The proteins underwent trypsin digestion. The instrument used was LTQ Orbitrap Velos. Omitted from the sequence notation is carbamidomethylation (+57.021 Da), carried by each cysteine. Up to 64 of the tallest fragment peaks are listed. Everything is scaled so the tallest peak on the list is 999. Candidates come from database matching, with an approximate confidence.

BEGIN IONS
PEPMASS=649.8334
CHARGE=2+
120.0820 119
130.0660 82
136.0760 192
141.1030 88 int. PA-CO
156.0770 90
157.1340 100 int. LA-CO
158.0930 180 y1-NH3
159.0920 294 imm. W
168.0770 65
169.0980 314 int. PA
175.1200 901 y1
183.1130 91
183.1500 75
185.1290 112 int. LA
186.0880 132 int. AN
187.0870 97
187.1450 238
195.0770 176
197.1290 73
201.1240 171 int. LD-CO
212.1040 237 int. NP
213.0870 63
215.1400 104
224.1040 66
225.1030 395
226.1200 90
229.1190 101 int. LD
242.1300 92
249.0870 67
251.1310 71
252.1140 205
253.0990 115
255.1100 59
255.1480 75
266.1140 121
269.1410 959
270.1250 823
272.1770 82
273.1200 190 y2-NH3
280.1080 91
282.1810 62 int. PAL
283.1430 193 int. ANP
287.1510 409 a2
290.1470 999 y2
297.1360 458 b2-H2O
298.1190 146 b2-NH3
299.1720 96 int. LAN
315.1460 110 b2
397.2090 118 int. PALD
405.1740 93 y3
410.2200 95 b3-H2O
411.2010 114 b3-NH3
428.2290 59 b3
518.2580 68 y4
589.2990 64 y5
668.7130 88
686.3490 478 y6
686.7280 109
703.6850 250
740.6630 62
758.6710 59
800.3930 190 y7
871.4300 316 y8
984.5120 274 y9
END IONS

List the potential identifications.
1. QWLANPALDDR [very high]

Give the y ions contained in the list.
y1, y2, y3, y4, y5, y6, y7, y8 and y9.

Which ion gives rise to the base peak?
The peak at m/z 290.1470 is assigned to y2, which represents the last 2 residues (DR), charge 1+.

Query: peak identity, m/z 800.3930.
m/z 800.3930 corresponds to y7, i.e. the last 7 residues (NPALDDR), charge 1+.